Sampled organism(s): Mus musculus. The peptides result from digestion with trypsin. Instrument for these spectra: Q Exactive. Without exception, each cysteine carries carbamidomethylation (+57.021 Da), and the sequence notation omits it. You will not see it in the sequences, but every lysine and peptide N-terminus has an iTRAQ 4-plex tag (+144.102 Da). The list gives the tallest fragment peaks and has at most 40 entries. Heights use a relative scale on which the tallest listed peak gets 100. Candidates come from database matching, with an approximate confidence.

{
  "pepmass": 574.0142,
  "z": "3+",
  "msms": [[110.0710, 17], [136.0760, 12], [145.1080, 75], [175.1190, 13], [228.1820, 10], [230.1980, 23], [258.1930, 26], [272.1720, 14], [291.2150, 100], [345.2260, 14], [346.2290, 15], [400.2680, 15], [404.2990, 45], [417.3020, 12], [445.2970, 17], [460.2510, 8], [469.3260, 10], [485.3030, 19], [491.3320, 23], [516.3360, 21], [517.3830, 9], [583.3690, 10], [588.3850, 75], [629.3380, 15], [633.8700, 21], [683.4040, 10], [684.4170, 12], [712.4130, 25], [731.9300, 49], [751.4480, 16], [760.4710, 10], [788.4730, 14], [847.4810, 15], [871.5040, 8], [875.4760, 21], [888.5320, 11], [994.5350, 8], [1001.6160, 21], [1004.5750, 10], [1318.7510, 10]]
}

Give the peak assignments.
y1 = 291.2150; y2 = 404.2990; y3 = 491.3320; y4 = 588.3850; y5 = 751.4480; y7 = 994.5350; y8++ = 633.8700; y9++ = 683.4040; y10++ = 731.9300; b1 = 258.1930; b6++ = 485.3030; a1 = 230.1980; internal-PVK = 469.3260; internal-PVKN = 583.3690; internal-PVKNE = 712.4130; internal-PVKNEY = 875.4760; imm Y = 136.0760; cleaved tag = 145.1080

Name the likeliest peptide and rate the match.
LPVKNEYPSIK - confident

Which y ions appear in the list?
y1, y2, y3, y4, y5, y7, y8, y9 and y10.

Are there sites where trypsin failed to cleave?
No cut occurred after K4, so the count is 1.

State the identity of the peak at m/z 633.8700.
Peak at m/z 633.8700, assigned y8++: the last 8 residues (KNEYPSIK), charge 2+.